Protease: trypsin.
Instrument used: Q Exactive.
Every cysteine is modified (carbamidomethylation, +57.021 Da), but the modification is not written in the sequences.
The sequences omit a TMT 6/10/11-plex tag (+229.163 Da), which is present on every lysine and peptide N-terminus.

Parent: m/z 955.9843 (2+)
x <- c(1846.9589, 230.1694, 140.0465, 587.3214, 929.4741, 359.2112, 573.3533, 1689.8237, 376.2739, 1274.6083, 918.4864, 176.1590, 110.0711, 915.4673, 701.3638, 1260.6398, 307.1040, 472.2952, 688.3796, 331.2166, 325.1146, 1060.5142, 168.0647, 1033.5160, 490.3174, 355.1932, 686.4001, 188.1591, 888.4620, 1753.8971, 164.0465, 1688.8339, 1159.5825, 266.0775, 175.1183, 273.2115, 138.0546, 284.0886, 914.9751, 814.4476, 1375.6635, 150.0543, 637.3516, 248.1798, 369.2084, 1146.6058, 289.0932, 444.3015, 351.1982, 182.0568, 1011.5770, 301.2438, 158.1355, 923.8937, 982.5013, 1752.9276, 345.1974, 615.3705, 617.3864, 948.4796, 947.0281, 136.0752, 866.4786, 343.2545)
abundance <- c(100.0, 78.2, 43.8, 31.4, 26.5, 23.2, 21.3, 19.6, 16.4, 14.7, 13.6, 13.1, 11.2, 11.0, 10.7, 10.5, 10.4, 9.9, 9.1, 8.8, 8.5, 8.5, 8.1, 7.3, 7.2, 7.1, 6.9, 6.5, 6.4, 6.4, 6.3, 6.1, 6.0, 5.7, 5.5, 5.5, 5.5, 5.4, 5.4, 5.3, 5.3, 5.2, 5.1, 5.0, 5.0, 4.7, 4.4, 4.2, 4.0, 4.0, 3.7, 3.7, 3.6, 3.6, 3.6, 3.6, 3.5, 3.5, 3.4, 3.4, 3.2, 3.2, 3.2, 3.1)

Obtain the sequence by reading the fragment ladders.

Converting the precursor at m/z 955.9843 (2+) to neutral mass gives 1909.954 Da.

y ladder, starting at 19.018 for water plus a proton, read from the C-terminus:
y1 376.2739: +357.2561 = K(+229.16)
y2 490.3174: +114.0435 = N
y3 637.3516: +147.0342 = M(+15.99)
Last y ion to MH+: 1273.61 = a gap (residues unknown)

b series, reading in from the N-terminus, initial value a proton (1.007):
b1 359.2112: +358.2039 = E with the terminal +229.16
b2 472.2952: +113.0840 = L/I
b3 587.3214: +115.0262 = D
b4 701.3638: +114.0424 = N
b5 814.4476: +113.0838 = L/I
b6 929.4741: +115.0265 = D
b7 1060.5142: +131.0401 = M
b8 1159.5825: +99.0683 = V
b9 1274.6083: +115.0258 = D
The gap from the last b ion to the whole peptide (MH+, less water) is 618.34, which corresponds to a gap (residues unknown)

Match = EIDNLDMVDM[Oxidation]NK, mass (calc.) = 1909.953 Da. Caveat: nothing in these steps tells L from I.

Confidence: very strong
Fragment assignments: 230.1694 tag ion, 331.2166 a1, 359.2112 b1, 376.2739 y1, 444.3015 a2, 472.2952 b2, 490.3174 y2, 573.3533 y3-CH4SO, 587.3214 b3, 637.3516 y3, 688.3796 y4-CH4SO, 701.3638 b4, 814.4476 b5, 918.4864 y6-CH4SO, 929.4741 b6, 1033.5160 y7-CH4SO, 1060.5142 b7, 1146.6058 y8-CH4SO, 1159.5825 b8, 1260.6398 y9-CH4SO, 1274.6083 b9, 1375.6635 y10-CH4SO